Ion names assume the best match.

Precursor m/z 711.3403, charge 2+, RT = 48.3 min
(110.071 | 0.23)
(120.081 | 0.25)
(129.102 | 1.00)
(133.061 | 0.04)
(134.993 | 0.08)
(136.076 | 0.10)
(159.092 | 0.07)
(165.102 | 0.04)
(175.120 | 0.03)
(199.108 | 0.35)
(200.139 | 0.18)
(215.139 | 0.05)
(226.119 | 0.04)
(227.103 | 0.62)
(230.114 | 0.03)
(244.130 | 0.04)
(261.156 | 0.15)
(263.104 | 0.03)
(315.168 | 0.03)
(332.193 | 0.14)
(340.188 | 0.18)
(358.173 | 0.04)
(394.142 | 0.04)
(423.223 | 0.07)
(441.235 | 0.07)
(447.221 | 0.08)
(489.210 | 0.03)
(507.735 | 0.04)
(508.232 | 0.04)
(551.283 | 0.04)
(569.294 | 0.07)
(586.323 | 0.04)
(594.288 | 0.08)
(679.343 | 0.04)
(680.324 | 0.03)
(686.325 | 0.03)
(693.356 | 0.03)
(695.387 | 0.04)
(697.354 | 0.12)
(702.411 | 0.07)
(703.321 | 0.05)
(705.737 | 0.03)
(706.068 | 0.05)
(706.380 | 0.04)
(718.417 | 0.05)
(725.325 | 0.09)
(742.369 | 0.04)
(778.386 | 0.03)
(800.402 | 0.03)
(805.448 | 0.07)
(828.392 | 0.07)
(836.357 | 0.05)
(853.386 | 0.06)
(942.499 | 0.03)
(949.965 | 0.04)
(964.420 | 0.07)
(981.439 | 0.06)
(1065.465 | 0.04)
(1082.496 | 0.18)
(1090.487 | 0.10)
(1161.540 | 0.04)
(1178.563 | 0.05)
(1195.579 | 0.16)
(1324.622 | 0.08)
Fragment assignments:
immonium F	120.08
y1	133.06
a2	199.11
int(AK)	200.14
int(LT)	215.14
b2	227.10
int(TQ)	230.11
y2-NH3	244.13
y2	261.16
int(FD)	263.10
y3-NH3	315.17
y3	332.19
b3	340.19
int(TQQ)	358.17
int(MFD)	394.14
b4-H2O	423.22
b4	441.24
y4	447.22
int(TQQM)	489.21
b5-H2O	551.28
b5	569.29
y5	594.29
b6-H2O	679.34
b6-NH3	680.32
b6	697.35
y6	725.33
a7	800.40
b7	828.39
y7-NH3	836.36
y7	853.39
y8-NH3	964.42
y8	981.44
y9-NH3	1065.47
y9	1082.50
b9	1090.49
y10-NH3	1178.56
y10	1195.58
y11	1324.62
Ranked matches:
1) PELTQQMFDAKN	99%
Mods: none; Calculated mass: 1420.6657 Da; Error: +0.3 ppm; Explained intensity: 62%; Observed mass: 1420.666 Da; Order taken from the database: none

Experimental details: The study's record names Escherichia coli and Homo sapiens. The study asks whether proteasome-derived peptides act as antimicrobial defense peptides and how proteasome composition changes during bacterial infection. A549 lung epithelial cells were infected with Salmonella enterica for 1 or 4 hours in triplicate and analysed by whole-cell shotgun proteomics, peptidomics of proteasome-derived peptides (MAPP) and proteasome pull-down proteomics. Recorded for this sample: strain: A549; material: cells. No enzymatic digestion preceded the measurement of these peptides. The peptide ions were fragmented by HCD; the mass spectrometer was Orbitrap Exploris 480.